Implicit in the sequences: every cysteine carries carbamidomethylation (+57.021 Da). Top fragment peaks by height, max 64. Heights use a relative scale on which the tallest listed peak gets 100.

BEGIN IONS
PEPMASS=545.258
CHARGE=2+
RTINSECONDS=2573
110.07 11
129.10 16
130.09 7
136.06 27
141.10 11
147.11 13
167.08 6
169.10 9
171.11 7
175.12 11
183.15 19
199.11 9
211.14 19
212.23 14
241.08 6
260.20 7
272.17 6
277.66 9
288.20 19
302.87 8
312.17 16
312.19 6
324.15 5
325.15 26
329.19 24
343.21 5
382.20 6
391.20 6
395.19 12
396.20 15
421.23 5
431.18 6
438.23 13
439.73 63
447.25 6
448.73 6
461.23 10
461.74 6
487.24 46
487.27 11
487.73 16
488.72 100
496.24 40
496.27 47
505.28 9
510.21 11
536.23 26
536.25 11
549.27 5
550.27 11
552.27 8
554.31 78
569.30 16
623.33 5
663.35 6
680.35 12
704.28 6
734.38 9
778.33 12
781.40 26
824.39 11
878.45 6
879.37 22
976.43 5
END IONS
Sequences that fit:
#1 LPTGS(ph)PGAPGR: 99%
Mods: phosphorylation on S5 | Calculated mass: 1088.5016 Da | Backbone bonds with an ion: 6 of 10 | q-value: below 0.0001 | Taxon: Homo sapiens | Precursor neutral mass: 1088.501 Da | Residues whose order the peaks leave open: G4-S5, P6-A8, P9-G10
Peaks accounted for:
mz,ion
488.72,y10^2
554.31,y6
439.73,y10-H3PO4^2
496.27,parent-H3PO4^2
781.40,y9-H3PO4
329.19,y3
879.37,y9
211.14,b2
183.15,a2
312.17,y3-NH3
438.23,b5-H3PO4
680.35,y8-H3PO4
778.33,y8
175.12,y1
536.25,parent-H2O^2
141.10,int. AP-CO
199.11,int. PT
169.10,int. AP
277.66,y6^2
171.11,int. PT-CO
663.35,b8-H3PO4
431.18,y9-H2O^2
878.45,y10-H3PO4
704.28,y7-NH3
312.19,b3
391.20,y9-H3PO4^2
976.43,y10
623.33,y7-H3PO4

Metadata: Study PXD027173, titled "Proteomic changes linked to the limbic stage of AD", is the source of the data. The sample derives from Homo sapiens. Postmortem brain regions affected in the limbic stage of Alzheimer's disease (Braak III-IV) were compared with control brains by global proteomics, acetylation stoichiometry and phosphoproteomics. The regions are total hippocampus, CA1, entorhinal cortex and perirhinal cortex. Only 7 runs are deposited here, all from Alzheimer's disease tissue, mostly phosphoproteome runs. Sample conditions: material: brain tissue, entorhinal cortex; clinical group: Alzheimer's disease (Braak stage III-IV); extract: Fe(III)-IMAC phosphopeptide enrichment. Proteins were proteolysed with trypsin. Setup: Q Exactive HF, HCD.